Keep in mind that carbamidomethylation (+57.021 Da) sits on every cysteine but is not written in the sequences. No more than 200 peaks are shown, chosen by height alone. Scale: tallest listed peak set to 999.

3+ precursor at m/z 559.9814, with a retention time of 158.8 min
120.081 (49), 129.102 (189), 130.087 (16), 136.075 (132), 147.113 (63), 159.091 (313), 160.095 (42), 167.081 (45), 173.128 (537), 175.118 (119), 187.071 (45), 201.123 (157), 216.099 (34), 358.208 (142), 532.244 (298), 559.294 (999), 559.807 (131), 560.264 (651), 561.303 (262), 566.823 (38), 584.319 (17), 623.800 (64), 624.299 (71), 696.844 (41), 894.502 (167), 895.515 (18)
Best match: SILSVFHPASPALPNK (prob. 90%)
Molecular formula: C78H124N20O21 | Calculated mass: 1676.9250 Da | Intensity explained: 28% | Backbone bonds with an ion: 4 of 15 | Residues whose order the peaks leave open: S1-I2, L3-H7, P8-L13, P14-N15
Ions assigned: a2 173.13, y1-H2O 129.10, y9 894.50, b2 201.12, y3 358.21, y1 147.11, F immonium 120.08, y1-NH3 130.09

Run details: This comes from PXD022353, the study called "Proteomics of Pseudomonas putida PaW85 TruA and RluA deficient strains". The sample analysed here came from Pseudomonas putida KT2440. Experimental condition: strain: PaW85 (KT2440 isogenic); material: whole cells; genotype: wild type; medium: M9 glucose + casamino acids; time: mid-log phase. The proteins underwent trypsin digestion. Instrument for these spectra: LTQ Orbitrap XL.